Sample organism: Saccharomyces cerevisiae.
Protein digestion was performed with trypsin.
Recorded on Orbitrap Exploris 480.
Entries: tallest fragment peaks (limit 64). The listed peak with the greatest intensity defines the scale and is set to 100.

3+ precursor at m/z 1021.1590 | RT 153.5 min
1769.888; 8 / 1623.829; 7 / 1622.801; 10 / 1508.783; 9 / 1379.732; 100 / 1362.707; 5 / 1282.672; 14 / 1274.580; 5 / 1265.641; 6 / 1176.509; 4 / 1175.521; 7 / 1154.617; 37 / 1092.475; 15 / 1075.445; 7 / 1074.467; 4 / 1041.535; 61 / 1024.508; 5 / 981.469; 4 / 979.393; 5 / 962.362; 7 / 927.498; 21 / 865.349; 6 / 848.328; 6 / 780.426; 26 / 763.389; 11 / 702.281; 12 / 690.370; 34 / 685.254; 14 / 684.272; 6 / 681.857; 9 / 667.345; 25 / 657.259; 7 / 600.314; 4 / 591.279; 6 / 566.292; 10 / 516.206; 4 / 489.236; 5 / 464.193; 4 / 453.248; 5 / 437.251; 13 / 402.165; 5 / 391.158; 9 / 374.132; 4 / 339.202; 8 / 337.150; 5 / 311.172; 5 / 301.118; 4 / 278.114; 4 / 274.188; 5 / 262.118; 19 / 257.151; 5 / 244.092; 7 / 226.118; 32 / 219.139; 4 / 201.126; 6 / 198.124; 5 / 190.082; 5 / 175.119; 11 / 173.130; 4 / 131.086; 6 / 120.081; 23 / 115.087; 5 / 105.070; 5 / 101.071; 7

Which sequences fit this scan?
DGQTNWYNITVFNEPQINFLTEYVR 99%

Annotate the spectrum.
y1 175.119
y2 274.188
y3 437.251
y4 566.292
y5 667.345
y6 780.426
y7 927.498
y8 1041.535
y9 1154.617
y10 1282.672
y11 1379.732
y11²⁺ 690.370
y12 1508.783
y13 1622.801
y14 1769.888
b3 301.118
b4 402.165
b5 516.206
b6 702.281
b7 865.349
b8 979.393
b9 1092.475
y6-NH3 763.389
y8-NH3 1024.508
y10-NH3 1265.641
y11-NH3 1362.707
y11-NH3²⁺ 681.857
b6-H2O 684.272
b6-NH3 685.254
b7-NH3 848.328
b8-NH3 962.362
b9-H2O 1074.467
b9-NH3 1075.445
b10-H2O 1175.521
b10-NH3 1176.509
b11-H2O 1274.580
int. TV-CO 173.130
int. PQ-CO 198.124
int. TV 201.126
int. PQ 226.118
int. NE 244.092
int. FN 262.118
int. YN 278.114
int. PQI 339.202
int. PQIN 453.248
int. NWY 464.193
int. PQINF 600.314
imm(Q) 101.071
imm(F) 120.081